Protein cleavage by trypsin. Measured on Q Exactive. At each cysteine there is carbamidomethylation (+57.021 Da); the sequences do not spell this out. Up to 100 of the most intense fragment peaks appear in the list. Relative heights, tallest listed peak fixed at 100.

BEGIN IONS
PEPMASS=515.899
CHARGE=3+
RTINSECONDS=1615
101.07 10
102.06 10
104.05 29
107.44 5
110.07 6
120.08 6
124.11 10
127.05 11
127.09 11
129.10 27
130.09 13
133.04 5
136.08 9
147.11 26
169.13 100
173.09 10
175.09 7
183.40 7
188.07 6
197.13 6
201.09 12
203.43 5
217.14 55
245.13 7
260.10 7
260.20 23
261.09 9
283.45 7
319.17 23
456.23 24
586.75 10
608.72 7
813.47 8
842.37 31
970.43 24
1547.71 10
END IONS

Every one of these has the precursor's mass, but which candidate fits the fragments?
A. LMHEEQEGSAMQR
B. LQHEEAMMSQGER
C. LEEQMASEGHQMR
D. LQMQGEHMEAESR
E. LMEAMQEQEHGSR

E: LMEAMQEQEHGSR. The counts of b and y ions that match are 1 for A, 1 for B, 0 for C, 0 for D and 6 for E.

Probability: 0.99
Matched peaks: 217.14 is a2; 842.37 is y7; 104.05 is imm. M; 456.23 is y4; 970.43 is y8; 319.17 is y3; 101.07 is imm. Q; 102.06 is imm. E; 586.75 is y10 2+; 245.13 is b2; 110.07 is imm. H